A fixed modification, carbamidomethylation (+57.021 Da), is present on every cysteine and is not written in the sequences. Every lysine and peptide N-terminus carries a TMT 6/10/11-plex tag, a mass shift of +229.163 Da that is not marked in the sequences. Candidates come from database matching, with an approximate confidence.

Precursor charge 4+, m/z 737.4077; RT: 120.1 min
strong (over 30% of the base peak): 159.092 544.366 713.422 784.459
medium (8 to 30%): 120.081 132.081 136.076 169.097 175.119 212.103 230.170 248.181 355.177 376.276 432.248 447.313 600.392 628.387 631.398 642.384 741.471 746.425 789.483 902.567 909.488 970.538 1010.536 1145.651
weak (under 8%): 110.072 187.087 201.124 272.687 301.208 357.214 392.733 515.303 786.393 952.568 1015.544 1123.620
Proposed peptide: AMPIAAWLSGLEPAWLTYDSPAK
Reliability: 90%
Alternative assignments: none
PTMs: only the fixed ones; Molecular formula: C133[13C]8H214N28[15N]2O36S; Monoisotopic mass: 2945.5767 Da; Precursor error: +8.5 ppm; Intensity explained: 70%; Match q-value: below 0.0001; From protein: Uncharacterized protein SED0024 (SED0024, Q79PG5); Position in protein: 198-220; Species: Synechococcus elongatus
Peaks accounted for:
| m/z | ion |
|---|---|
| 136.076 | immonium Y |
| 159.092 | immonium W |
| 169.097 | internal PA |
| 201.124 | internal LS |
| 230.170 | intact tag |
| 272.687 | y3++ |
| 301.208 | b1 |
| 355.177 | internal PAW |
| 376.276 | y1 |
| 432.248 | b2 |
| 447.313 | y2 |
| 544.366 | y3 |
| 631.398 | y4 |
| 642.384 | b4 |
| 713.422 | b5 |
| 746.425 | y5 |
| 784.459 | b6 |
| 909.488 | y6 |
| 970.538 | b7 |
| 1010.536 | y7 |
| 1123.620 | y8 |
Probably mixed in: IDGLIPNLNEITTLVSLR [z=3] - y1 175.119, b3 515.303, b4 628.387, b5 741.471, y7 789.483, y8 902.567, b7 952.568, y10 1145.651

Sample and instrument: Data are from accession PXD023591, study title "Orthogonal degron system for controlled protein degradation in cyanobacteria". This sample is of Synechococcus elongatus PCC 7942 = FACHB-805 origin. The sample was digested using trypsin.